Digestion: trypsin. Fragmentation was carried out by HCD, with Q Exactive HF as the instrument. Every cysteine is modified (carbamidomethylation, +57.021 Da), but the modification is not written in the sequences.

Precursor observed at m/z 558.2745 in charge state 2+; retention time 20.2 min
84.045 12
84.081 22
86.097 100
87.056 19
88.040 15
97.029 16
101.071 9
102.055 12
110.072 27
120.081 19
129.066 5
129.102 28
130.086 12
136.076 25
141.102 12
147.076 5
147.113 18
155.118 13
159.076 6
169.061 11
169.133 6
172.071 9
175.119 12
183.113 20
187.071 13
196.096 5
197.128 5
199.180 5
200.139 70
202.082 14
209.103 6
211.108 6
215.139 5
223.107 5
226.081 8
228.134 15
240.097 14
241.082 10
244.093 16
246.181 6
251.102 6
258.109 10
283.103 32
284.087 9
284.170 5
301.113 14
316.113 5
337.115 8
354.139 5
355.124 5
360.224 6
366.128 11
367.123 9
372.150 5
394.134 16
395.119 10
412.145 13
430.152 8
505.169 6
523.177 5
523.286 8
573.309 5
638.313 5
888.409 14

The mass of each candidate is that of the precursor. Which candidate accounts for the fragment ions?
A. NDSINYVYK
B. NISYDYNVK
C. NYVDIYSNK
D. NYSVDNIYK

Candidate B.

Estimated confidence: 0.99
Ions assigned: 86.097 [imm L/I], 200.139 [a2], 129.102 [y1-18], 136.076 [imm Y], 84.081 [imm K-17], 87.056 [a1], 147.113 [y1], 88.040 [imm D], 228.134 [b2], 888.409 [y7], 130.086 [y1-17], 366.128 [internal SYD], 523.286 [y4], 360.224 [y3], 211.108 [b2-17], 246.181 [y2], 638.313 [y5]